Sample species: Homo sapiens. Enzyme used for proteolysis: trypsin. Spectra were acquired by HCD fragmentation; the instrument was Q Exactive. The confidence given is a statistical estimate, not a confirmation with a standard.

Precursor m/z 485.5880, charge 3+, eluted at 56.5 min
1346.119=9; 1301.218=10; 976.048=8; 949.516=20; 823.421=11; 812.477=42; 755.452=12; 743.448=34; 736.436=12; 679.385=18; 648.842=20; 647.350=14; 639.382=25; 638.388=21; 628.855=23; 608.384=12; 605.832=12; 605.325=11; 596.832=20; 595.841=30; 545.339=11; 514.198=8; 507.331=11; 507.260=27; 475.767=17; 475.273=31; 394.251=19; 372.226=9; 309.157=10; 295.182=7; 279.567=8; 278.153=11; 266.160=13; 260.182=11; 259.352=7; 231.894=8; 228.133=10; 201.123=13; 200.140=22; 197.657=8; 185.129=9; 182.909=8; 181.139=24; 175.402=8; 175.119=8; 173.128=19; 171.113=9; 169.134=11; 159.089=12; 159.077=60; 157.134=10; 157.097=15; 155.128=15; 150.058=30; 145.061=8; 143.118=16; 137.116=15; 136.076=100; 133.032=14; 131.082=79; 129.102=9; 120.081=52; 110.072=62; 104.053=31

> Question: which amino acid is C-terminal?
Arginine, R.

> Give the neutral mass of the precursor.
1453.742 Da = 3 × (m/z − 1.00728).

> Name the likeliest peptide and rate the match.
SASPYHGFTIVNR(+6.02) (prob. 99%)

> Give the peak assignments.
110.072,immonium H
120.081,immonium F
131.082,a2+
136.076,immonium Y
159.077,b2+
181.139,y1+
278.153,y2-NH3+
295.182,y2+
394.251,y3+
475.273,y8++
507.331,y4+
605.325,y10++
605.832,y10++ isotope
608.384,y5+
648.842,y11++
755.452,y6+
812.477,y7+
949.516,y8+